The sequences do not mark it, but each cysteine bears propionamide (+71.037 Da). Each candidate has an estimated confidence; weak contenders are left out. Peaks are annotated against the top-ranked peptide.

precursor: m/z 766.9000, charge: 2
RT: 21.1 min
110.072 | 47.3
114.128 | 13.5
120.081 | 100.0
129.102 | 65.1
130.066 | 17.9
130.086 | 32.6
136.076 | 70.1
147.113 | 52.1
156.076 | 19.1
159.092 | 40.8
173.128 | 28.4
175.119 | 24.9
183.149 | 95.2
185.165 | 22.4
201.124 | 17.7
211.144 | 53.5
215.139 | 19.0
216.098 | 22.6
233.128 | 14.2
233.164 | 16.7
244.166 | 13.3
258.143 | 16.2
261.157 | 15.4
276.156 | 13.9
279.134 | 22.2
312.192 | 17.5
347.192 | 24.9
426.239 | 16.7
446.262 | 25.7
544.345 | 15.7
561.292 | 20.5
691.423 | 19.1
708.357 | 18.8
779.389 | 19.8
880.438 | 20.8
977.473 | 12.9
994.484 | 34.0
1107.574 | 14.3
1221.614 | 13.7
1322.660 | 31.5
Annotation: 147.113 -> y(1) | 276.156 -> y(2) | 347.192 -> y(3) | 446.262 -> y(4) | 561.292 -> y(5) | 708.357 -> y(6) | 779.389 -> y(7) | 880.438 -> y(8) | 994.484 -> y(9) | 1107.574 -> y(10) | 1221.614 -> y(11) | 1322.660 -> y(12) | 211.144 -> b(2) | 312.192 -> b(3) | 426.239 -> b(4) | 129.102 -> y(1)-18 | 130.086 -> y(1)-17 | 258.143 -> y(2)-18 | 183.149 -> a(2) | 215.139 -> int. LT | 216.098 -> int. TN | 120.081 -> F immonium
Suggested sequence: PLTNLNTAFDVAEK (firm)
PTMs: none; Molecular formula: C68H109N17O23; Mass error: -1.8 ppm; Intensity explained: 63%; Backbone bonds with an ion: 12 of 13; Protein match: Alpha-actinin-1 (ACTN1, P12814); Species: Homo sapiens; Measured neutral mass: 1531.785 Da; Cleavage: one end was not made by the enzyme; Order taken from the database: P1-L2

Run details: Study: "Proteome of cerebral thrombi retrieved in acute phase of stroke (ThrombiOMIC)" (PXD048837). Organism: Homo sapiens. Conditions of this sample: material: cerebral thrombus; clinical group: acute ischemic stroke with large vessel occlusion; treatment: mechanical thrombectomy; extract: gel portion 130-40 kDa, in-gel tryptic digest. Proteins were cut into peptides with trypsin. MS/MS on Q Exactive, fragmentation by HCD.